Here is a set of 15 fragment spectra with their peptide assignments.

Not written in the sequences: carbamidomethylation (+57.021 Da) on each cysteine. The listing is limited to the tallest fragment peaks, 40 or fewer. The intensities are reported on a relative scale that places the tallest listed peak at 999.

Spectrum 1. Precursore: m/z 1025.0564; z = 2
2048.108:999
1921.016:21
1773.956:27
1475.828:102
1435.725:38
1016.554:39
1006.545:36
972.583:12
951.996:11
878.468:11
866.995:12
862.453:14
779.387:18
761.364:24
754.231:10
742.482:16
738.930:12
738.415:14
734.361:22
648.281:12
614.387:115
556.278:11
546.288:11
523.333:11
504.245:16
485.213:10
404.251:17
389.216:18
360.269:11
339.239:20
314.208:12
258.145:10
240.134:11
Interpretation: TSQGSLPYKDVMKPLKEK
Match probability: 0.90
Other contenders: none
Bonds covered: 8 of 17 | Order not shown by the fragments: T1-Q3, G4-L6, P7-D10, V11-M12, P14-L15
Peak identities: 258.15: y2-H2O; 339.24: int(KPL); 389.22: int(PYK); 404.25: y3; 504.25: int(PYKD); 556.28: b6-H2O; 614.39: y5; 738.42: y12²⁺; 742.48: y6; 867.00: y15²⁺; 878.47: b16-H2O²⁺; 952.00: b17²⁺; 972.58: y8; 1435.73: b13; 1475.83: y12; 1773.96: b16

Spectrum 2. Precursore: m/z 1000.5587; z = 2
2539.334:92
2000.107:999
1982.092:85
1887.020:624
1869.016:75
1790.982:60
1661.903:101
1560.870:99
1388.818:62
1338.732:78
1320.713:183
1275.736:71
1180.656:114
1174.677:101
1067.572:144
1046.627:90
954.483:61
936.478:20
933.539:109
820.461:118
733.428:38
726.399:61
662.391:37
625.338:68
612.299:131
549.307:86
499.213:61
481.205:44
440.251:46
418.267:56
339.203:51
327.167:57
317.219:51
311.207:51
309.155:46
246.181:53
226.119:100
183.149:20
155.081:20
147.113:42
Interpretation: IPGATGDLTQLLSAIMTAVK
Match probability: 0.99
Other contenders: none
Bonds covered: 16 of 19 | Order not shown by the fragments: P2-A4, G6-D7
Peak identities: 147.11: y1; 155.08: int(PG); 183.15: a2; 226.12: int(PGA); 246.18: y2; 311.21: a4; 317.22: y3; 327.17: int(PGAT); 339.20: b4; 418.27: y4; 440.25: b5; 499.21: int(PGATGD); 549.31: y5; 612.30: b7; 662.39: y6; 733.43: y7; 820.46: y8; 933.54: y9; 936.48: b10-H2O; 954.48: b10; 1046.63: y10; 1067.57: b11; 1174.68: y11; 1180.66: b12; 1275.74: y12; 1320.71: b14-H2O; 1338.73: b14; 1388.82: y13; 1560.87: y15; 1661.90: y16; 1869.02: y19-H2O; 1887.02: y19; 2000.11: precursor

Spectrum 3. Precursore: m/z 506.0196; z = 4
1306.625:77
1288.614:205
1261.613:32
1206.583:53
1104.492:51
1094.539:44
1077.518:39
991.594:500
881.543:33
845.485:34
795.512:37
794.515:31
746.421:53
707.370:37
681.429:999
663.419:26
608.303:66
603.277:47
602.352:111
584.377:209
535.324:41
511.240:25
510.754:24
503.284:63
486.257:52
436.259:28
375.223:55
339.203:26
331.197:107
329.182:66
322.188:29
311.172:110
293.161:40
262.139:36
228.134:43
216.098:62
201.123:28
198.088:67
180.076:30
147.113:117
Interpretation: ALHQQASHFGQTLVQLDK
Match probability: 0.99
Other contenders: none
Bonds covered: 9 of 17 | Order not shown by the fragments: A1-H3, Q4-F9, Q11-T12
Peak identities: 147.11: y1; 262.14: y2; 293.16: y5-NH3²⁺; 322.19: b3; 375.22: y3; 486.26: y4-NH3; 503.28: y4; 510.75: b9²⁺; 602.35: y5; 1077.52: b10; 1288.61: b12-H2O; 1306.63: b12

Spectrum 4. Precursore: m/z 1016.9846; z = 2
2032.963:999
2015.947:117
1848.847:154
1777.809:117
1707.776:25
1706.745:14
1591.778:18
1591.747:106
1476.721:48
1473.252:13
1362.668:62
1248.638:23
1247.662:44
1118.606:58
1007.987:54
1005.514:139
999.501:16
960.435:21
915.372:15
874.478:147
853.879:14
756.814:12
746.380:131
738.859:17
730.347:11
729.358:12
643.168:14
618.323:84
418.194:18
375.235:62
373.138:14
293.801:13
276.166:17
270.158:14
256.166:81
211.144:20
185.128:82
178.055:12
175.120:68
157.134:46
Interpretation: LAAADDNDELMKQNESLR
Match probability: 0.99
Other contenders: none
Bonds covered: 15 of 17 | Order not shown by the fragments: N14-E15, S16-L17
Peak identities: 157.13: a2; 175.12: y1; 185.13: b2; 256.17: b3; 373.14: int(AADD); 375.24: y3; 618.32: y5; 729.36: y6-NH3; 730.35: y12-NH3²⁺; 738.86: y12²⁺; 746.38: y6; 853.88: y14²⁺; 874.48: y7; 915.37: b9; 960.44: y17²⁺; 1005.51: y8; 1007.99: precursor-H2O²⁺; 1118.61: y9; 1247.66: y10; 1362.67: y11; 1476.72: y12; 1591.75: y13; 1706.75: y14; 1777.81: y15; 1848.85: y16; 2032.96: precursor

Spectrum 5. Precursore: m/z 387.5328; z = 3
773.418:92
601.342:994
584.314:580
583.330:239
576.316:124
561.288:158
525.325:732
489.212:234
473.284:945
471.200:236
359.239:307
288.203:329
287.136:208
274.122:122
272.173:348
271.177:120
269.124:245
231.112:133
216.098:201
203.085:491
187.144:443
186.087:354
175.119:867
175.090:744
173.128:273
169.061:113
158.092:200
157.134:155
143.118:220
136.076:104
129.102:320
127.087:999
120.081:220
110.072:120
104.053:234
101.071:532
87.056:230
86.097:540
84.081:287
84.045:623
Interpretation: AMANTAQNALR
Match probability: 0.99
Other contenders: none
Bonds covered: 8 of 10 | Order not shown by the fragments: A1-M2, N4-T5
Peak identities: 84.05: Q-NH3 immonium; 86.10: L/I immonium; 87.06: N immonium; 101.07: Q immonium; 104.05: M immonium; 158.09: y1-NH3; 175.09: a2; 175.12: y1; 186.09: int(AN); 203.09: b2; 216.10: int(NT); 269.12: int(ANT-H2O); 271.18: y2-NH3; 274.12: b3; 287.14: int(ANT); 288.20: y2; 359.24: y3; 471.20: b5-H2O; 473.28: y4; 489.21: b5; 584.31: y5-NH3; 601.34: y5

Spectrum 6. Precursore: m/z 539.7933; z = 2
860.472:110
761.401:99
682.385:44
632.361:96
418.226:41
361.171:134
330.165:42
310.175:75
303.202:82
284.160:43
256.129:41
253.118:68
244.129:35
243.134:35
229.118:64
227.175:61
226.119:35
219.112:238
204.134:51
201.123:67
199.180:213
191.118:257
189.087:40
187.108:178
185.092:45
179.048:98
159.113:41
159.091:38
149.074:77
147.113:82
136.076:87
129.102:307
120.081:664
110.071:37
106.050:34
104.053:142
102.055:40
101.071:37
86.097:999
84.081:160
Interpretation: FAVETIDVGK
Match probability: 0.99
Other contenders: none
Bonds covered: 7 of 9 | Order not shown by the fragments: F1-A2, T5-I6
Peak identities: 84.08: K-NH3 immonium; 86.10: L/I immonium; 102.06: E immonium; 120.08: F immonium; 129.10: y1-H2O; 147.11: y1; 187.11: y2-NH3; 191.12: a2; 201.12: int(VE-CO); 204.13: y2; 219.11: b2; 229.12: int(VE); 303.20: y3; 330.17: int(VET); 418.23: y4; 632.36: y6; 761.40: y7; 860.47: y8

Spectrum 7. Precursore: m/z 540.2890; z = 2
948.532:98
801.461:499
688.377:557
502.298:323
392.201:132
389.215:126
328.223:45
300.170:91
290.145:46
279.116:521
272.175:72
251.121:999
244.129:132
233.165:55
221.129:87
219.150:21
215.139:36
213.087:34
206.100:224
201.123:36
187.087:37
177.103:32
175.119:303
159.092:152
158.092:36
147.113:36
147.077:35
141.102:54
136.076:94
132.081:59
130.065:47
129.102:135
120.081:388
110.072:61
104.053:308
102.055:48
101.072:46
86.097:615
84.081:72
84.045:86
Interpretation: MFLWLVDR
Match probability: 0.99
Other contenders: none
Bonds covered: 7 of 7 | Order not shown by the fragments: none
Peak identities: 86.10: L/I immonium; 104.05: M immonium; 120.08: F immonium; 158.09: y1-NH3; 159.09: W immonium; 175.12: y1; 251.12: a2; 272.18: int(LW-CO); 279.12: b2; 290.15: y2; 300.17: int(LW); 389.22: y3; 392.20: b3; 502.30: y4; 688.38: y5; 801.46: y6; 948.53: y7

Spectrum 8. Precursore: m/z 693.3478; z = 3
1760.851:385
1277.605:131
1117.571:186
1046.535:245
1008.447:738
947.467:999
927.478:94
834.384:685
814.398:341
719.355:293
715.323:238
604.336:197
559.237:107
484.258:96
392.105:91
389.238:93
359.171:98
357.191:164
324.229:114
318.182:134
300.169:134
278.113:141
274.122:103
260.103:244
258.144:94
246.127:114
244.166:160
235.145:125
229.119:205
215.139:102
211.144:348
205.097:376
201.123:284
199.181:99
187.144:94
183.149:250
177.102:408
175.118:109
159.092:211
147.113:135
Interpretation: GFIPLLCCAVIDDSQIEK
Match probability: 0.99
Other contenders: none
Bonds covered: 10 of 17 | Order not shown by the fragments: G1-F2, P4-C7, D13-Q15, I16-E17
Peak identities: 147.11: y1; 177.10: a2; 183.15: int(IP-CO); 201.12: int(ID-CO); 205.10: b2; 211.14: int(IP); 229.12: int(ID); 246.13: int(LC-CO); 258.14: y2-H2O; 274.12: int(LC); 300.17: b3-H2O; 318.18: b3; 324.23: int(IPL); 389.24: y3; 392.11: int(CCA); 484.26: int(PLLC); 715.32: int(PLLCCA); 719.36: y6; 834.38: y7; 947.47: y8; 1046.54: y9; 1117.57: y10; 1277.61: y11; 1760.85: y15

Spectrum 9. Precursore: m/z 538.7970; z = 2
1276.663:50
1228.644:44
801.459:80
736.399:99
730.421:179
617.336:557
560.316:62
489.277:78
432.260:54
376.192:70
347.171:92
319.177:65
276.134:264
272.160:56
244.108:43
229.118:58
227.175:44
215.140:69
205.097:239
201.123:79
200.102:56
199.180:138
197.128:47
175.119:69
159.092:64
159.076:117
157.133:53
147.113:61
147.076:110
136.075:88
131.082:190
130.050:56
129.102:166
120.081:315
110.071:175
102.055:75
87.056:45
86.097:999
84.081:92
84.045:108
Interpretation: FGAALGALSGGR
Match probability: 0.99
Other contenders: none
Bonds covered: 8 of 11 | Order not shown by the fragments: F1-G2, S9-G11
Peak identities: 86.10: L/I immonium; 120.08: F immonium; 175.12: y1; 200.10: int(GAA); 201.12: int(LS); 205.10: b2; 272.16: int(ALS); 276.13: b3; 319.18: a4; 347.17: b4; 376.19: y4; 489.28: y5; 560.32: y6; 617.34: y7; 730.42: y8; 801.46: y9

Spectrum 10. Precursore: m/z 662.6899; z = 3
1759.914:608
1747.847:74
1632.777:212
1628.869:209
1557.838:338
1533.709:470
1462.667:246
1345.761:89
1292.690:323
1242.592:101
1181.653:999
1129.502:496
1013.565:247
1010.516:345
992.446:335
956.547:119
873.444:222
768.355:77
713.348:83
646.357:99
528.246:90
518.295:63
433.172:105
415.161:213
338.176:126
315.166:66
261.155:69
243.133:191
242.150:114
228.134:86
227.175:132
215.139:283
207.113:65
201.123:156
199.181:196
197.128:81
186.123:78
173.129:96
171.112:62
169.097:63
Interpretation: ESFSLLQPAGPLLDKENK
Match probability: 0.90
Other contenders: none
Bonds covered: 5 of 17 | Order not shown by the fragments: E1-Q7, P8-A9, P11-D14, K15-E16, N17-K18
Peak identities: 261.16: y2; 433.17: b4-H2O; 518.30: y4; 646.36: y12-H2O²⁺; 956.55: y8; 1013.57: y9; 1181.65: y11; 1292.69: y12-NH3

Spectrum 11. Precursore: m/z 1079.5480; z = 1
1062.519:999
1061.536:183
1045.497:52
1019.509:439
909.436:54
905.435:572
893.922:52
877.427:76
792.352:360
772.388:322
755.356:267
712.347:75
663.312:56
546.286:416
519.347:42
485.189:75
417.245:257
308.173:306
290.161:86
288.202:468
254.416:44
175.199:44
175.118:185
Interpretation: AVHPEEELR
Match probability: 0.99
Other contenders: none
Bonds covered: 6 of 8 | Order not shown by the fragments: A1-V2, P4-E5
Peak identities: 175.12: y1; 288.20: y2; 308.17: b3; 417.25: y3; 485.19: int(PEEE); 546.29: y4; 663.31: b6; 755.36: y6-NH3; 772.39: y6; 792.35: b7; 905.44: b8; 909.44: y7; 1061.54: precursor-H2O; 1062.52: precursor-NH3

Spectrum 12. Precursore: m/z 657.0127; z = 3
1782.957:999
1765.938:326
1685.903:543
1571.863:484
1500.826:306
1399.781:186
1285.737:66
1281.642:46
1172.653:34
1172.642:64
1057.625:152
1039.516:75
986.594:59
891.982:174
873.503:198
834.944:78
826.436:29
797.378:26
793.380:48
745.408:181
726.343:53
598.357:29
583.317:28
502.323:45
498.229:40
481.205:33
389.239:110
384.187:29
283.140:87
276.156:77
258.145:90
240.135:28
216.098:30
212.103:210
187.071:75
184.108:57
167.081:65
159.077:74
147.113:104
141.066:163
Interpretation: ADPNATNLDALKNEILEK
Match probability: 0.99
Other contenders: none
Bonds covered: 15 of 17 | Order not shown by the fragments: A1-D2, N13-E14
Peak identities: 147.11: y1; 159.08: a2; 184.11: int(PN-CO); 187.07: b2; 212.10: int(PN); 216.10: int(TN); 258.15: y2-H2O; 276.16: y2; 283.14: int(PNA); 384.19: int(PNAT); 389.24: y3; 498.23: int(PNATN); 502.32: y4; 745.41: y6; 797.38: b8; 834.94: y15-NH3²⁺; 873.50: y7; 891.98: y16²⁺; 986.59: y8; 1057.63: y9; 1172.65: y10; 1285.74: y11; 1399.78: y12; 1500.83: y13; 1571.86: y14; 1685.90: y15; 1765.94: y16-NH3; 1782.96: y16

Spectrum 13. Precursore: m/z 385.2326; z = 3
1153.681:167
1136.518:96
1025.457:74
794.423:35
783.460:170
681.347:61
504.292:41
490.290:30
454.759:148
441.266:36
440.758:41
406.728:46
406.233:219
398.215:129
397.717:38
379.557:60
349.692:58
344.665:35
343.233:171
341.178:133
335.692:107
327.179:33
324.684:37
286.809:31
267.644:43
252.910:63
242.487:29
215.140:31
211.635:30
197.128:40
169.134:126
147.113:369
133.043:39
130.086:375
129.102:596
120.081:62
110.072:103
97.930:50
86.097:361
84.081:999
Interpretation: KRHEFIPVK
Match probability: 0.99
Other contenders: none
Bonds covered: 5 of 8 | Order not shown by the fragments: K1-H3, E4-F5
Peak identities: 84.08: K-NH3 immonium; 86.10: L/I immonium; 110.07: H immonium; 120.08: F immonium; 129.10: y1-H2O; 130.09: y1-NH3; 147.11: y1; 169.13: int(PV-CO); 197.13: int(PV); 211.64: b3²⁺; 267.64: b4-NH3²⁺; 341.18: b5-NH3²⁺; 343.23: y3; 349.69: b5²⁺; 379.56: precursor-NH3³⁺; 397.72: b6-NH3²⁺; 406.23: b6²⁺; 454.76: b7²⁺; 504.29: b8²⁺; 681.35: b5-NH3; 794.42: b6-NH3; 1153.68: precursor

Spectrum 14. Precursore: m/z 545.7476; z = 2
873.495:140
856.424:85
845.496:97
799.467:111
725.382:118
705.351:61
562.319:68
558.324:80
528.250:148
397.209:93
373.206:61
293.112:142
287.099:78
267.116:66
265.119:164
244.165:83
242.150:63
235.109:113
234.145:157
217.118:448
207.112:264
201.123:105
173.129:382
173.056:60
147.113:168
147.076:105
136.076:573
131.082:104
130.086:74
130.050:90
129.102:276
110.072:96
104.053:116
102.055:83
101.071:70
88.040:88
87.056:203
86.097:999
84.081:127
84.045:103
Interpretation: DGNYIMYSK
Match probability: 0.99
Other contenders: none
Bonds covered: 6 of 8 | Order not shown by the fragments: D1-G2, Y4-I5
Peak identities: 84.08: K-NH3 immonium; 86.10: L/I immonium; 87.06: N immonium; 88.04: a1; 104.05: M immonium; 129.10: y1-H2O; 130.09: y1-NH3; 136.08: Y immonium; 147.11: y1; 173.06: b2; 217.12: y2-NH3; 234.15: y2; 287.10: b3; 397.21: y3; 528.25: y4

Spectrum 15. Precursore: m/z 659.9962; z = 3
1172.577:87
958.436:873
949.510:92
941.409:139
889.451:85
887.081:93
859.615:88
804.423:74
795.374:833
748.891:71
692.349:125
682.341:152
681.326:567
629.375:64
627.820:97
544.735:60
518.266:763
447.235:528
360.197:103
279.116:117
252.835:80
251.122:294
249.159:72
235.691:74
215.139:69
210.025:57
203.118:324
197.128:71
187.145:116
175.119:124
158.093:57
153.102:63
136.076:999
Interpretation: FMESVVLTLYNYASNAR
Match probability: 0.99
Other contenders: none
Bonds covered: 9 of 16 | Order not shown by the fragments: F1-M2, E3-L7, T8-L9, N15-A16
Peak identities: 136.08: Y immonium; 158.09: y1-NH3; 175.12: y1; 187.15: int(LT-CO); 197.13: int(LT-H2O); 215.14: int(LT); 251.12: a2; 279.12: b2; 360.20: y3; 447.24: y4; 518.27: y5; 681.33: y6; 795.37: y7; 889.45: b8-H2O; 941.41: y8-NH3; 958.44: y8; 1172.58: y10

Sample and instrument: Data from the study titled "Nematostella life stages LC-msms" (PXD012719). Derived from Nematostella vectensis. Peptides were produced with trypsin as the protease. The instrument in this experiment was Q Exactive. The software merged each recognised isotope cluster into one peak at charge 1.